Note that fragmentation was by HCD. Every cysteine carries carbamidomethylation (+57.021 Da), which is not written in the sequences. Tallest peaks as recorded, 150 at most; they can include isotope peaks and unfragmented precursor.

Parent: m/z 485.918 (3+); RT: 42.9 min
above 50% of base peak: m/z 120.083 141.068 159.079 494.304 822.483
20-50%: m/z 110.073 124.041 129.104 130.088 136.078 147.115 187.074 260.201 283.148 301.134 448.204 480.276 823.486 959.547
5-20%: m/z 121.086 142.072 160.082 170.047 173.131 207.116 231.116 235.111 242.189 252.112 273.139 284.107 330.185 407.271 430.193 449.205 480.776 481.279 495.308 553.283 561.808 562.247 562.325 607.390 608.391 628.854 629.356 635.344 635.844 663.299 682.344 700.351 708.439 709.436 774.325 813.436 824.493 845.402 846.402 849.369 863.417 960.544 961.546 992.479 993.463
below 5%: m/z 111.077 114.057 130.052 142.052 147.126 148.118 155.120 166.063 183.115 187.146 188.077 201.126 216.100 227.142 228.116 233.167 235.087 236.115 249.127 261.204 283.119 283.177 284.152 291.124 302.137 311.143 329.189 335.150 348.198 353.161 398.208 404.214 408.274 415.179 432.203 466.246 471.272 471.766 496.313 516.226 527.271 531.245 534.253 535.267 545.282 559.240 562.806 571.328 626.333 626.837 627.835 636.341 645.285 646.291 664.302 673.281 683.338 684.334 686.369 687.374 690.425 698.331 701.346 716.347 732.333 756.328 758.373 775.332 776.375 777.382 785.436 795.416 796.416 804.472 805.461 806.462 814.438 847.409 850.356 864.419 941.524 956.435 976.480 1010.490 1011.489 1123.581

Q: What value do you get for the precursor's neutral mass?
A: With 1.00728 as the proton mass, (m/z − 1.00728) × 3 = 1454.732 Da.

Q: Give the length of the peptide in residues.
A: Number of residues: 12.

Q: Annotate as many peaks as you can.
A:
| m/z | ion |
|---|---|
| 110.073 | imm. H |
| 111.077 | imm. H M+1 |
| 120.083 | imm. F |
| 121.086 | imm. F M+1 |
| 129.104 | y1-H2O |
| 130.088 | y1-NH3 |
| 136.078 | imm. Y |
| 147.115 | y1 |
| 148.118 | y1 M+1 |
| 159.079 | a2 |
| 160.082 | a2 M+1 |
| 173.131 | int. LS-CO |
| 183.115 | int. LS-H2O |
| 187.074 | b2 |
| 188.077 | b2 M+1 |
| 201.126 | int. LS |
| 207.116 | int. SF-CO |
| 216.100 | int. NT |
| 235.111 | int. SF |
| 236.115 | int. SF M+1 |
| 242.189 | y2-H2O |
| 252.112 | int. HN |
| 260.201 | y2 |
| 261.204 | y2 M+1 |
| 273.139 | int. YH-CO |
| 283.148 | int. FY-CO |
| 284.152 | int. FY-CO M+1 |
| 301.134 | int. YH |
| 302.137 | int. YH M+1 |
| 311.143 | int. FY |
| 329.189 | int. NTL |
| 330.185 | int. LSF-H2O |
| 335.150 | int. HNT-H2O |
| 348.198 | int. LSF |
| 353.161 | int. HNT |
| 407.271 | y3 |
| 408.274 | y3 M+1 |
| 415.179 | int. YHN |
| 448.204 | int. FYH |
| 449.205 | int. FYH M+1 |
| 466.246 | int. HNTL |
| 471.272 | y8-H2O^2 |
| 471.766 | y8-NH3^2 |
| 480.276 | y8^2 |
| 480.776 | y8^2 M+1 |
| 481.279 | y8^2 M+2 |
| 494.304 | y4 |
| 495.308 | y4 M+1 |
| 496.313 | y4 M+2 |
| 516.226 | int. YHNT |
| 561.808 | y9^2 |
| 562.247 | int. FYHN |
| 607.390 | y5 |
| 608.391 | y5 M+1 |
| 626.333 | y10-H2O^2 |
| 626.837 | y10-NH3^2 |
| 635.344 | y10^2 |
| 635.844 | y10^2 M+1 |
| 636.341 | y10^2 M+2 |
| 690.425 | y6-H2O |
| 708.439 | y6 |
| 804.472 | y7-H2O |
| 805.461 | y7-NH3 |
| 806.462 | y7-NH3 M+1 |
| 822.483 | y7 |
| 823.486 | y7 M+1 |
| 824.493 | y7 M+2 |
| 849.369 | b7 |
| 959.547 | y8 |
| 960.544 | y8 M+1 |
| 961.546 | y8 M+2 |

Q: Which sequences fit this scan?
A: GEFYHNTLSFLK [confident]

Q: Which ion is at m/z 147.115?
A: The ion y1 gives the peak at m/z 147.115; it corresponds to the last residue (K), charge 1+.

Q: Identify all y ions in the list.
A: y1, y2, y3, y4, y5, y6, y7, y8, y9 and y10.

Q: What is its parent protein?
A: Tyrosine aminotransferase (TAT, P17735), residues 336 to 347.

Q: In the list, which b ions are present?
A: b2 and b7.